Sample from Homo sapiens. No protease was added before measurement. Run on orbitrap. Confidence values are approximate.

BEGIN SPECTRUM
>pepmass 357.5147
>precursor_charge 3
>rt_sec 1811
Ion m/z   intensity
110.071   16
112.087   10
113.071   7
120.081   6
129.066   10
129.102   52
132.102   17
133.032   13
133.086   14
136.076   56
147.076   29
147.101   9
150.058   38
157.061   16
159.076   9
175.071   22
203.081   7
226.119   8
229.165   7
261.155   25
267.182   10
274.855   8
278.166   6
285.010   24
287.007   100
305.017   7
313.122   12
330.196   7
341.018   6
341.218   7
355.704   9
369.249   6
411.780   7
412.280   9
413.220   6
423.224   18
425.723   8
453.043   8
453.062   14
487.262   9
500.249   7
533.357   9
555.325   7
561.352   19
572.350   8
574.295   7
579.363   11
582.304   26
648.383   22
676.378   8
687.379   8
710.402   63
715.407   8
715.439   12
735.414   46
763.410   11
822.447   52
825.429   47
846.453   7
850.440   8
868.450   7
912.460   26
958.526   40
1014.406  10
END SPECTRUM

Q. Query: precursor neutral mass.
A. It is 1069.522 Da, since (m/z − 1.00728) × 3 gives that value.

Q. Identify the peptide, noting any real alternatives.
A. ASSDKRLYM
Assignment confidence: firm
Other possibilities: none in contention

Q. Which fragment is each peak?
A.
ion	m/z
y1 +M	150.058
y2 +Y	313.122
y4 +RL	582.304
y5 +K	710.402
y5++	355.704
y6 +D	825.429
y6++	413.220
y7 +S	912.460
y8++ +S	500.249
b2 +AS	159.076
int. SDKR	487.262
int. KRLY	561.352
immonium R-NH3	112.087
immonium Y	136.076